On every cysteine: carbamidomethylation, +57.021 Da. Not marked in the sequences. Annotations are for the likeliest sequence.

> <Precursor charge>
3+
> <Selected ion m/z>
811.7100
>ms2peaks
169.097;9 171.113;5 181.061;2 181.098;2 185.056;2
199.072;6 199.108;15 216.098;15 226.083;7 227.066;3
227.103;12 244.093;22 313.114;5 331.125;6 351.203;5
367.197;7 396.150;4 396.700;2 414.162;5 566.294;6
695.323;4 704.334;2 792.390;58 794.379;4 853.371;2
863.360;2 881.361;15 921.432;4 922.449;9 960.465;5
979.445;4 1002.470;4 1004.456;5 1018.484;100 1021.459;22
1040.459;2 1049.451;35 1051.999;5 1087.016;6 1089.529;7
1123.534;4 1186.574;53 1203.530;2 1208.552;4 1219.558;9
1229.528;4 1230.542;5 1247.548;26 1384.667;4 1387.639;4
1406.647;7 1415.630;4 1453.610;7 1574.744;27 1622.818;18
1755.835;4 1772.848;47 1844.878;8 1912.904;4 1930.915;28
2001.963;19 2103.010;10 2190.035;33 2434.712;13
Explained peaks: none made
Rank 1: unidentified
Neutral mass: 2432.108 Da

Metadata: Sample from Sordaria macrospora. Recorded for this sample: material: mycelium; medium: biomalt maize medium (BMM), liquid; time: 3 days growth; extract: anti-TagRFP-T pulldown, in-gel tryptic digest. Digestion of the proteins employed trypsin. For these measurements the instrument was Q Exactive HF. Processing: isotope clusters collapsed and converted to charge 1; other peaks left as measured.